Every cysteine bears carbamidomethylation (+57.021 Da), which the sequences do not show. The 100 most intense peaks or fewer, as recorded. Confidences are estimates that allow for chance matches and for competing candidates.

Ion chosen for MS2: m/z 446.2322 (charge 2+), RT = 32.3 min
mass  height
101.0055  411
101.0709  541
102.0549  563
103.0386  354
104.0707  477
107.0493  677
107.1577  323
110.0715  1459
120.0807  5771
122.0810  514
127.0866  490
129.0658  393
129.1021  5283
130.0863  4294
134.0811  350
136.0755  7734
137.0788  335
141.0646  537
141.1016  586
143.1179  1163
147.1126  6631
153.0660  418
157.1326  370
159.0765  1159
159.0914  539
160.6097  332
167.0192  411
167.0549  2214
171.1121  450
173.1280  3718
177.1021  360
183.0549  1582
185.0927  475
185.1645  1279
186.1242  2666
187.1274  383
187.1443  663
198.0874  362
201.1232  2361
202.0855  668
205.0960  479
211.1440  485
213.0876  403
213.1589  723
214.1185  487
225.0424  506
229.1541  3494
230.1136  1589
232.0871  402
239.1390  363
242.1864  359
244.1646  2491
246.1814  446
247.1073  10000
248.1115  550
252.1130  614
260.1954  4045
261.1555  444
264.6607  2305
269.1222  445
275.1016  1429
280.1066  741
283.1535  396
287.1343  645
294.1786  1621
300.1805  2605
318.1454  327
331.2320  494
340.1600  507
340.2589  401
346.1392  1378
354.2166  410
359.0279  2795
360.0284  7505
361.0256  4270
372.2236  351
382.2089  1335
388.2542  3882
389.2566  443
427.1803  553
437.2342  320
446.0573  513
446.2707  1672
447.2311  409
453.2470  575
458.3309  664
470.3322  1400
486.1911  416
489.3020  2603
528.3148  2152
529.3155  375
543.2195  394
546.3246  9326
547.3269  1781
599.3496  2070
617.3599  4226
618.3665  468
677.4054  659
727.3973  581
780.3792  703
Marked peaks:
m/z 147.1126: y1 +K
m/z 260.1954: y2 +L
m/z 331.2320: y3 +A
m/z 388.2542: y4 +G
m/z 489.3020: y5 +T
m/z 546.3246: y6 +G
m/z 617.3599: y7 +A
m/z 275.1016: b2 +(-17.03)-QY
m/z 346.1392: b3 +A
m/z 129.1021: y1-H2O
m/z 130.0863: y1-NH3
m/z 242.1864: y2-H2O
m/z 528.3148: y6-H2O
m/z 264.6607: y6-H2O²⁺
m/z 599.3496: y7-H2O
m/z 300.1805: y7-H2O²⁺
m/z 543.2195: b6-H2O
m/z 247.1073: a2
m/z 318.1454: a3
m/z 129.0658: internal-AG
m/z 141.0646: internal-GT-H2O
m/z 159.0765: internal-GT
m/z 230.1136: internal-AGT
m/z 287.1343: internal-AGTG
m/z 101.0709: Imm-Q
m/z 136.0755: Imm-Y
m/z 137.0788: Imm-Y iso1
m/z 248.1115: a2 iso1
m/z 389.2566: y4 iso1
m/z 529.3155: y6-H2O iso1
m/z 547.3269: y6 iso1
m/z 618.3665: y7 iso1
Peptide: (-17.03)-QYAGTGALK (confidence 99%)
Modifications: cyclisation to pyroglutamate on the N-terminus
Molecular formula: C40H62N10O13
Intensity explained: 52%
Cleavages seen: 7 of 8
Taxon: Homo sapiens
Neutral mass: 890.450 Da
Stretches of unproven order: Q1-Y2

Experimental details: The sample is from Homo sapiens. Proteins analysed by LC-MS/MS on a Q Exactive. Digestion: trypsin. Tandem mass spectra were obtained by HCD.